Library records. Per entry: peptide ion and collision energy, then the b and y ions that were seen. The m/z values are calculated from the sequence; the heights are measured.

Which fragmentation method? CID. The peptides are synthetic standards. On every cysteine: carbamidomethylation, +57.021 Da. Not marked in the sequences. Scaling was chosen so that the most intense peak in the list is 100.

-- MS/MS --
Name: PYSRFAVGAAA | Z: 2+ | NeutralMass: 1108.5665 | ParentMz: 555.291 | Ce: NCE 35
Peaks
161.092|2.0 "y2"
261.123|3.0 "b2"
289.151|5.0 "y4"
361.685|2.0 "b6²⁺"
388.219|5.0 "y5"
411.219|13.0 "b7²⁺"
439.730|8.0 "b8²⁺"
459.256|2.0 "y6"
475.248|56.0 "b9²⁺"
504.257|5.0 "b4"
506.764|3.0 "y10²⁺"
510.767|100.0 "b10²⁺"
651.325|2.0 "b5"
722.362|13.0 "b6"
821.430|29.0 "b7"
849.458|12.0 "y9"
878.452|7.0 "b8"
949.489|17.0 "b9"
1012.521|2.0 "y10"

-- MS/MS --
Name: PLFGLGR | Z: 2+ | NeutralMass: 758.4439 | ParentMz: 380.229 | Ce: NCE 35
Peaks
175.119|1.0 "y1"
211.144|34.0 "b2"
232.140|3.0 "y2"
345.224|3.0 "y3"
358.213|10.0 "b3"
402.246|20.0 "y4"
528.318|1.0 "b5"
549.314|100.0 "y5"
662.398|8.0 "y6"

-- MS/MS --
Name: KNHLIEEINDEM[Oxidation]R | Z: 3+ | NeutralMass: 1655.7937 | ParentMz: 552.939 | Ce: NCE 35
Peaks
175.119|2.0 "y1"
243.145|3.0 "b2"
283.616|1.0 "y4²⁺"
303.690|3.0 "b5²⁺"
322.154|7.0 "y2"
340.637|17.0 "y5²⁺"
368.211|8.0 "b6²⁺"
380.204|5.0 "b3"
397.179|13.0 "y6²⁺"
432.732|33.0 "b7²⁺"
451.197|17.0 "y3"
461.700|5.0 "y7²⁺"
489.274|79.0 "b8²⁺"
493.288|7.0 "b4"
526.222|11.0 "y8²⁺"
546.296|8.0 "b9²⁺"
566.224|31.0 "y4"
582.764|5.0 "y9²⁺"
603.809|20.0 "b10²⁺"
606.372|13.0 "b5"
639.306|4.0 "y10²⁺"
668.331|9.0 "b11²⁺"
680.267|100.0 "y5"
707.835|3.0 "y11²⁺"
735.415|12.0 "b6"
741.848|8.0 "b12²⁺"
764.857|7.0 "y12²⁺"
793.351|8.0 "y6"
864.457|26.0 "b7"
922.393|3.0 "y7"
977.541|9.0 "b8"

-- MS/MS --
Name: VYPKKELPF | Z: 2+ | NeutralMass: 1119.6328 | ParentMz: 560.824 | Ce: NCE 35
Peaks
263.139|18.0 "y2"
376.223|2.0 "y3"
429.758|100.0 "y7²⁺"
478.284|7.0 "b8²⁺"
511.289|15.0 "y8²⁺"
633.361|3.0 "y5"
745.424|1.0 "b6"
761.456|3.0 "y6"
858.508|47.0 "y7"

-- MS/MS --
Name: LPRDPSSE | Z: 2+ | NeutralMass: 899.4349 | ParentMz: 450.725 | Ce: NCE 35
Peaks
148.060|31.8 "y1"
211.144|4.5 "b2"
235.092|70.5 "y2"
322.124|4.5 "y3"
333.682|15.9 "b6²⁺"
345.656|2.3 "y6²⁺"
367.245|6.8 "b3"
377.198|15.9 "b7²⁺"
394.183|100.0 "y7²⁺"
419.177|61.4 "y4"
482.272|65.9 "b4"
534.204|4.5 "y5"
579.325|6.8 "b5"
666.357|75.0 "b6"
690.305|20.5 "y6"
753.389|65.9 "b7"
787.358|34.1 "y7"

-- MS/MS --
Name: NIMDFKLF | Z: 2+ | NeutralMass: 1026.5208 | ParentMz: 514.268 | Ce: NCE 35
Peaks
166.086|4.0 "y1"
228.134|29.0 "b2"
279.170|3.0 "y2"
359.175|9.0 "b3"
400.704|2.0 "y6²⁺"
407.265|2.0 "y3"
431.728|1.0 "b7²⁺"
457.246|6.0 "y7²⁺"
474.202|4.0 "b4"
554.334|5.0 "y4"
621.270|2.0 "b5"
669.361|18.0 "y5"
749.365|4.0 "b6"
800.401|100.0 "y6"
862.449|11.0 "b7"

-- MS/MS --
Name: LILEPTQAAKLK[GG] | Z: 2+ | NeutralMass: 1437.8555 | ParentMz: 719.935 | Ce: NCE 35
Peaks
227.175|7.0 "b2"
261.156|12.0 "y1"
340.259|9.0 "b3"
374.240|11.0 "y2"
386.737|1.0 "y6²⁺"
469.302|23.0 "b4"
485.788|35.0 "y8²⁺"
502.335|14.0 "y3"
550.309|8.0 "y9²⁺"
566.355|1.0 "b5"
573.372|12.0 "y4"
589.861|2.0 "b11²⁺"
606.851|41.0 "y10²⁺"
644.409|14.0 "y5"
663.393|15.0 "y11²⁺"
667.403|5.0 "b6"
772.468|6.0 "y6"
795.461|5.0 "b7"
866.498|6.0 "b8"
873.515|4.0 "y7"
937.535|6.0 "b9"
970.568|100.0 "y8"
1065.630|9.0 "b10"
1099.611|12.0 "y9"
1178.714|16.0 "b11"
1212.695|10.0 "y10"

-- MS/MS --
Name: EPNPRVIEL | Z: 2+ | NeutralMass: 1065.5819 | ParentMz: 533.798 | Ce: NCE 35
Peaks
261.145|100.0 "y2"
374.229|50.0 "y3"
403.730|5.0 "b7²⁺"
420.751|20.0 "y7²⁺"
468.251|65.0 "b8²⁺"
469.277|35.0 "y8²⁺"
473.297|20.0 "y4"
629.398|10.0 "y5"
693.368|25.0 "b6"
726.451|65.0 "y6"
806.452|15.0 "b7"
840.494|10.0 "y7"
935.495|15.0 "b8"

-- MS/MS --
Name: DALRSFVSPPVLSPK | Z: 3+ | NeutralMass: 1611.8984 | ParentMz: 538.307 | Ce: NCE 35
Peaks
187.071|2.0 "b2"
244.166|2.0 "y2"
320.705|3.0 "y6²⁺"
331.198|3.0 "y3"
345.682|3.0 "b6²⁺"
369.231|100.0 "y7²⁺"
395.216|36.0 "b7²⁺"
412.747|53.0 "y8²⁺"
438.732|45.0 "b8²⁺"
444.282|2.0 "y4"
462.282|8.0 "y9²⁺"
487.259|15.0 "b9²⁺"
543.350|1.0 "y5"
579.332|3.0 "y11²⁺"
585.319|1.0 "b11²⁺"
640.403|20.0 "y6"
641.861|10.0 "b12²⁺"
657.382|4.0 "y12²⁺"
685.377|6.0 "b13²⁺"
690.357|10.0 "b6"
713.924|14.0 "y13²⁺"
733.904|2.0 "b14²⁺"
737.456|40.0 "y7"
789.425|24.0 "b7"
824.488|26.0 "y8"
876.457|37.0 "b8"
923.556|2.0 "y9"

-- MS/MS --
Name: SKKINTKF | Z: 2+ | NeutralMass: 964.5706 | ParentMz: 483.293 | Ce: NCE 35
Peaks
166.086|2.0 "y1"
216.134|12.0 "b2"
294.181|2.0 "y2"
344.229|4.0 "b3"
375.729|3.0 "y6²⁺"
395.229|3.0 "y3"
400.753|100.0 "b7²⁺"
439.777|4.0 "y7²⁺"
457.313|9.0 "b4"
509.272|7.0 "y4"
571.356|2.0 "b5"
622.356|11.0 "y5"
672.404|6.0 "b6"
750.451|22.0 "y6"
800.499|4.0 "b7"